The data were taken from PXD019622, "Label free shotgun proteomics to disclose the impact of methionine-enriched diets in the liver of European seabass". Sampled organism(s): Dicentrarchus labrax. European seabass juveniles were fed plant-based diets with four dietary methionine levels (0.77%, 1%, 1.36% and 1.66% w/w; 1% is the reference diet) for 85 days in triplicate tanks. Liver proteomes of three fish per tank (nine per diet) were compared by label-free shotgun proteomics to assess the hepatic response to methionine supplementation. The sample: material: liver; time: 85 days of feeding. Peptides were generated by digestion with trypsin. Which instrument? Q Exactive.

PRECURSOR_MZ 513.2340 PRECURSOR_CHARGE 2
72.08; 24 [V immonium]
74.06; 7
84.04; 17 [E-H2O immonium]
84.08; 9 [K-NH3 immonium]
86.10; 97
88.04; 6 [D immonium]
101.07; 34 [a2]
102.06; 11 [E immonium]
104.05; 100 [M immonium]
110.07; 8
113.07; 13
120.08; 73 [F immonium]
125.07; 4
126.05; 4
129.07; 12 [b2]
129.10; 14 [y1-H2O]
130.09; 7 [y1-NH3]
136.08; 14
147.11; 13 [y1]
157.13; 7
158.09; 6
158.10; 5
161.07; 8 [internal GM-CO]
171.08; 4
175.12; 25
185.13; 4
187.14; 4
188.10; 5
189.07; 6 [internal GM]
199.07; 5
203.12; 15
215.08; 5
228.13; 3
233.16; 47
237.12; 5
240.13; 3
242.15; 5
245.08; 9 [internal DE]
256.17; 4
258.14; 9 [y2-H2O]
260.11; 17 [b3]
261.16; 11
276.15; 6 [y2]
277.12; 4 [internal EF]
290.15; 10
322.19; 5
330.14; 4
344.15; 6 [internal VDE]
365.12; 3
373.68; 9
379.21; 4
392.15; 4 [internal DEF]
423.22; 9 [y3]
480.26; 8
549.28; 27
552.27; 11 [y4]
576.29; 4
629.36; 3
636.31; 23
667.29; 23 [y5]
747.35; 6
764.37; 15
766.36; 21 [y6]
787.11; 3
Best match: AGMVDEFEK [0.99]
Calculated mass: 1024.4535 Da; Explained intensity: 51%; Backbone bonds with an ion: 7 of 8; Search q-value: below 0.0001; Protein: ATP synthase subunit d, mitochondrial (atp5pd, A0A8P4KGJ6); Residues the ladder does not order: A1-G2